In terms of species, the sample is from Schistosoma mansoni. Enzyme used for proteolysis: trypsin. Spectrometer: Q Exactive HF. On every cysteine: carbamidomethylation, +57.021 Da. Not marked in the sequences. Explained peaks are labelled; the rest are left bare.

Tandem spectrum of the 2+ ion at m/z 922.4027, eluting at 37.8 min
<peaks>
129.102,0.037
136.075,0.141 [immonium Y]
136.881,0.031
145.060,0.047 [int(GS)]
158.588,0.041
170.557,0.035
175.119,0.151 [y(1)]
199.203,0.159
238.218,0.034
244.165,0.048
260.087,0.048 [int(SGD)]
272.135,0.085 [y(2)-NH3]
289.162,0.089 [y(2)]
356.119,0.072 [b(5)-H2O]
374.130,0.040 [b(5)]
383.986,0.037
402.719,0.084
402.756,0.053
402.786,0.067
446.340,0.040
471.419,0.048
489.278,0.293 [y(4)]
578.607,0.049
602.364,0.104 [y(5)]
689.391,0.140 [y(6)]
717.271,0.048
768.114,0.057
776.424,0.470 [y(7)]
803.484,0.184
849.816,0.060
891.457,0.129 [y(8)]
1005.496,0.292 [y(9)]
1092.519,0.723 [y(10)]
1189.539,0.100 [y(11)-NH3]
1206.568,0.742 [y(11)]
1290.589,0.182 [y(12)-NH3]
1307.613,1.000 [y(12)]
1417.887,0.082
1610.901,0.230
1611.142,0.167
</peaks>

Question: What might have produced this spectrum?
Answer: GGSGDYTNSNDSSLSLNR 99%

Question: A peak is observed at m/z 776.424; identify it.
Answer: The ion at m/z 776.424 is y(7), corresponding to the last 7 residues (SSLSLNR), charge 1+.

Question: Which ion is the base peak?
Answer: The ion y(12) gives the peak at m/z 1307.613; it corresponds to the last 12 residues (TNSNDSSLSLNR), charge 1+.